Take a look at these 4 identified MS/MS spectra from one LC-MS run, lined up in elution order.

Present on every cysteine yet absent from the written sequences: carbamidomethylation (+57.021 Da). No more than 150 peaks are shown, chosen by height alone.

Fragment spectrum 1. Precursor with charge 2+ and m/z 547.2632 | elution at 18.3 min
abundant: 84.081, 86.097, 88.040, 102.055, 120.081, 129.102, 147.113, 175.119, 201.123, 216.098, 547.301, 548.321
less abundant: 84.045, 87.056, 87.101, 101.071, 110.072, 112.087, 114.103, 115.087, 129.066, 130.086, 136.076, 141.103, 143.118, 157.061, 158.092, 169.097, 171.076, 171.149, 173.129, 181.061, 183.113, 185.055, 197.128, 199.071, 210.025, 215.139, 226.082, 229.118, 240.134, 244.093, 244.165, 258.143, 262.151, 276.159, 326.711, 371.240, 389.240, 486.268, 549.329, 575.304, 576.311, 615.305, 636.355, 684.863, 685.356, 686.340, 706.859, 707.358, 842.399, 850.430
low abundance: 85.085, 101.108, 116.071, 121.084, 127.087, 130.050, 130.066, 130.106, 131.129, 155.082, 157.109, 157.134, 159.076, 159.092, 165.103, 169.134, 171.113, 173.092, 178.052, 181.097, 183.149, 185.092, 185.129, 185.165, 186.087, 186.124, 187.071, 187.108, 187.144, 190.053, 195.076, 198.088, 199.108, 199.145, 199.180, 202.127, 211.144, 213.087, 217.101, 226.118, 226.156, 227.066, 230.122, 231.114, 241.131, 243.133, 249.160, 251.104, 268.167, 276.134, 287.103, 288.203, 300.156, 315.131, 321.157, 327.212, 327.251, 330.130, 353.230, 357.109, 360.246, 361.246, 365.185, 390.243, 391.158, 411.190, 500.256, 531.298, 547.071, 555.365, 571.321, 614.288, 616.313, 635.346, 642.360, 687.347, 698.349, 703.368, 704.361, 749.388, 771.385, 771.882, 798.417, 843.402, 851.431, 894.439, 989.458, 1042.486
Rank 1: NEFQGELEK (confidence 0.99)
Matched intensity: 42%; Backbone bonds with an ion: 6 of 8; Taxon: Homo sapiens; Measured neutral mass: 1092.512 Da
Peak labels:
147.11 → y1
276.16 → y2
389.24 → y3
575.30 → y5
703.37 → y6
850.43 → y7
244.09 → b2
391.16 → b3
129.10 → y1-H2O
130.09 → y1-NH3
258.14 → y2-H2O
685.36 → y6-H2O
686.34 → y6-NH3
226.08 → b2-H2O
227.07 → b2-NH3
87.06 → a1
216.10 → a2
300.16 → internal-GEL
315.13 → internal-QGE
84.05 → immonium E-H2O
84.08 → immonium K-NH3
86.10 → immonium L/I
101.07 → immonium Q
101.11 → immonium K
102.06 → immonium E
120.08 → immonium F
85.09 → immonium K-NH3 isotope
87.10 → immonium L/I isotope
121.08 → immonium F isotope
217.10 → a2 isotope
390.24 → y3 isotope
576.31 → y5 isotope
687.35 → y6-NH3 isotope
851.43 → y7 isotope

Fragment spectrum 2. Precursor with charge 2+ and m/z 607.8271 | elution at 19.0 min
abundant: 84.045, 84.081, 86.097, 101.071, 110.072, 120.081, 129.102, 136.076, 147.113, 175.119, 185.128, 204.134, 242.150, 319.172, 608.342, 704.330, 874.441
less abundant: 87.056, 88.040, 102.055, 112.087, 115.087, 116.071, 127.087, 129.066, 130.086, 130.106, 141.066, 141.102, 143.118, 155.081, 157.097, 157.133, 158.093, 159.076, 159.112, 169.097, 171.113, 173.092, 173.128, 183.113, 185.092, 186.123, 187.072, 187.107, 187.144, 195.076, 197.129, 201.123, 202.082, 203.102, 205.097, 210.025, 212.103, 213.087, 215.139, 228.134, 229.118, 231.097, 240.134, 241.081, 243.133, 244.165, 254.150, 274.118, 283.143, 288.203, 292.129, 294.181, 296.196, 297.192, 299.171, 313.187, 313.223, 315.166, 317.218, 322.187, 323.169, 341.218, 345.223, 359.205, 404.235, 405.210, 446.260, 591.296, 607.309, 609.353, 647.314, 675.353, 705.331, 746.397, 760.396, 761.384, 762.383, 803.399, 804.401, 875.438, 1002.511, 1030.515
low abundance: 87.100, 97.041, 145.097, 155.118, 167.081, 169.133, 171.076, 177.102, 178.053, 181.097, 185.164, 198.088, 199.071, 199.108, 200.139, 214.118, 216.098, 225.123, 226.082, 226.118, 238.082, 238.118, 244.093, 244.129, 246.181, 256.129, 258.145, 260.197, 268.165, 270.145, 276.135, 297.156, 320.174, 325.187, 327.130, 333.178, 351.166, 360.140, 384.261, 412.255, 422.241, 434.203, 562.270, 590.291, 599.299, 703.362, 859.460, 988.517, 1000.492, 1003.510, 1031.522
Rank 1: ALGVAVGGGVDGSR (confidence 0.99)
Matched intensity: 28%; Backbone bonds with an ion: 10 of 13; Taxon: Homo sapiens; Measured neutral mass: 1213.640 Da
Peak labels:
175.12 → y1
319.17 → y3
434.20 → y4
590.29 → y6
647.31 → y7
704.33 → y8
803.40 → y9
874.44 → y10
185.13 → b2
242.15 → b3
341.22 → b4
412.26 → b5
158.09 → y1-NH3
157.13 → a2
313.22 → a4
384.26 → a5
214.12 → internal-VGG
228.13 → internal-GVA
86.10 → immonium L/I
88.04 → immonium D
112.09 → immonium R-NH3
87.10 → immonium L/I isotope
320.17 → y3 isotope
705.33 → y8 isotope
804.40 → y9 isotope
875.44 → y10 isotope

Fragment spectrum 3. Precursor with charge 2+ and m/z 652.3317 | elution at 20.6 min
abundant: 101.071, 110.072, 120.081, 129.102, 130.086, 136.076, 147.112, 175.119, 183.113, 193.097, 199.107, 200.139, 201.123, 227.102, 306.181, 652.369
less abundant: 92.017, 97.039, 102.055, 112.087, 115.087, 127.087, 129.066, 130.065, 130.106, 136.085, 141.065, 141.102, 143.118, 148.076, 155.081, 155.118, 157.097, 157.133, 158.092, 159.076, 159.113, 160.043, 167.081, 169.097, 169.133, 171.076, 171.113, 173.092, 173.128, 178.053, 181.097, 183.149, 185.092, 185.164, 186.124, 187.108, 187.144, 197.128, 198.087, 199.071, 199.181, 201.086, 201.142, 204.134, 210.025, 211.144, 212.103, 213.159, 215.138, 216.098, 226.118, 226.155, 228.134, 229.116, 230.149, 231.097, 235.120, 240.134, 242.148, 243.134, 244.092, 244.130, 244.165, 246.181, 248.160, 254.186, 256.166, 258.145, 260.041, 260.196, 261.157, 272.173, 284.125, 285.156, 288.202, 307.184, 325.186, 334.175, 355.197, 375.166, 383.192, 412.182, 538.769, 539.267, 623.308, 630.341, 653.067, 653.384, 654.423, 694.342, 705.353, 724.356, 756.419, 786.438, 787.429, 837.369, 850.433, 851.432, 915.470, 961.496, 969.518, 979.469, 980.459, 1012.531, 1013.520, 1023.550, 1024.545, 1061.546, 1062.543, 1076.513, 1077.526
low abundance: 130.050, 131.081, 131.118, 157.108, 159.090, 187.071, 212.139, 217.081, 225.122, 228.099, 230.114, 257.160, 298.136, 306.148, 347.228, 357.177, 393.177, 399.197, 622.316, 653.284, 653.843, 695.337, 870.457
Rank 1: NLPEGVAM[Oxidation]EVTK (confidence 0.99)
Matched intensity: 23%; Backbone bonds with an ion: 8 of 11; Taxon: Homo sapiens; Measured neutral mass: 1302.649 Da
Peak labels:
147.11 → y1
248.16 → y2
347.23 → y3
623.31 → y5
694.34 → y6
850.43 → y8
979.47 → y9
538.77 → y10++
228.13 → b2
325.19 → b3
129.10 → y1-H2O
130.09 → y1-NH3
230.15 → y2-H2O
630.34 → y6-CH4SO
786.44 → y8-CH4SO
915.47 → y9-CH4SO
1012.53 → y10-CH4SO
200.14 → a2
102.06 → immonium E
201.14 → a2 isotope
539.27 → y10++ isotope
851.43 → y8 isotope

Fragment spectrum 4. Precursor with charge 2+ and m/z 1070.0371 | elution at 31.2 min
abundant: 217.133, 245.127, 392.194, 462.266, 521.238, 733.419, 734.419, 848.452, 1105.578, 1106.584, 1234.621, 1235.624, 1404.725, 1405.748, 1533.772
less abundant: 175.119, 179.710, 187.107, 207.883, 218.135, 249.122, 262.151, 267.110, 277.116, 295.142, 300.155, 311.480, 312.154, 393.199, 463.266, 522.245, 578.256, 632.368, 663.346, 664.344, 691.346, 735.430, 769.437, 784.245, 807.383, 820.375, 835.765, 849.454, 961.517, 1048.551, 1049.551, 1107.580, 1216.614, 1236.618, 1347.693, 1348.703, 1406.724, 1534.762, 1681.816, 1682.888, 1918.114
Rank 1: DVPFFEGLEGSIDTGITVSR (confidence 0.99)
Matched intensity: 77%; Backbone bonds with an ion: 14 of 19; Taxon: Homo sapiens; Measured neutral mass: 2138.060 Da
Peak labels:
175.12 → y1
262.15 → y2
462.27 → y4
632.37 → y6
733.42 → y7
848.45 → y8
961.52 → y9
1048.55 → y10
1105.58 → y11
1234.62 → y12
1347.69 → y13
1404.73 → y14
1533.77 → y15
312.15 → b3
245.13 → y2-NH3
1216.61 → y12-H2O
187.11 → a2
249.12 → internal-FE-CO
277.12 → internal-FE
295.14 → internal-FF
300.16 → internal-EGL
392.19 → internal-PFF
521.24 → internal-PFFE
578.26 → internal-PFFEG
691.35 → internal-PFFEGL
393.20 → internal-PFF isotope
463.27 → y4 isotope
522.25 → internal-PFFE isotope
734.42 → y7 isotope
735.43 → y7 2nd isotope
849.45 → y8 isotope
1049.55 → y10 isotope
1106.58 → y11 isotope
1107.58 → y11 2nd isotope
1235.62 → y12 isotope
1236.62 → y12 2nd isotope
1348.70 → y13 isotope
1534.76 → y15 isotope

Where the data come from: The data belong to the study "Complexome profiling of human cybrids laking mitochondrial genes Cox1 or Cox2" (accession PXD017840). The sample originates from Homo sapiens. Sample conditions: run type: fraction series; strain: 143B osteosarcoma-derived cybrid; genotype: lacking mitochondrial MT-CO1 (Cox1); extract: blue-native gel slice, in-gel tryptic digest; fraction: 32. Proteins were proteolysed with trypsin. Setup: Q Exactive, HCD.